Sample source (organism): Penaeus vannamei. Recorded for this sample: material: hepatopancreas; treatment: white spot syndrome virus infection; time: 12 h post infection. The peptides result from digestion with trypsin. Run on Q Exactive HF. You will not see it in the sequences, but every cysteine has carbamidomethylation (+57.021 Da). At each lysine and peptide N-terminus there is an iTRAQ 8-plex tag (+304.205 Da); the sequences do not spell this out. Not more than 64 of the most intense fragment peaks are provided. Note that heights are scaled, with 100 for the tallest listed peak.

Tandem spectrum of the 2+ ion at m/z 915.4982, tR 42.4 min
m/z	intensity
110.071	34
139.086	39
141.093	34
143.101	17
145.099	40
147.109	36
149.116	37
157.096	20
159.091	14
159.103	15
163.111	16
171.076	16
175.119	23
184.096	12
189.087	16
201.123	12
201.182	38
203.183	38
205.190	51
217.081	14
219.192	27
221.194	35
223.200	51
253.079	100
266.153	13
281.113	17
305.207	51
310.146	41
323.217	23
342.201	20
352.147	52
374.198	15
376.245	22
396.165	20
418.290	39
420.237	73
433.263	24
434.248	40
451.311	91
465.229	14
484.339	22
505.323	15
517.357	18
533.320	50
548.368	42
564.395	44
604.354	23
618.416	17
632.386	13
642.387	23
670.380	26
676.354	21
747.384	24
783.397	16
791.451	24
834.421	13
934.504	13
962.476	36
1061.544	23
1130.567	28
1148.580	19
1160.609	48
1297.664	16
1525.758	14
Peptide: DLHPEFVAPTRPF
Probability correct: 50%
Competing matches: another sequence or form (prob. 50%)
Neutral mass: 1828.982 Da
Labelled peaks: 934.504 y8, 1160.609 y10, 1297.664 y11, 420.237 b1, 533.320 b2, 670.380 b3, 505.323 a2, 642.387 a3, 110.071 Imm-H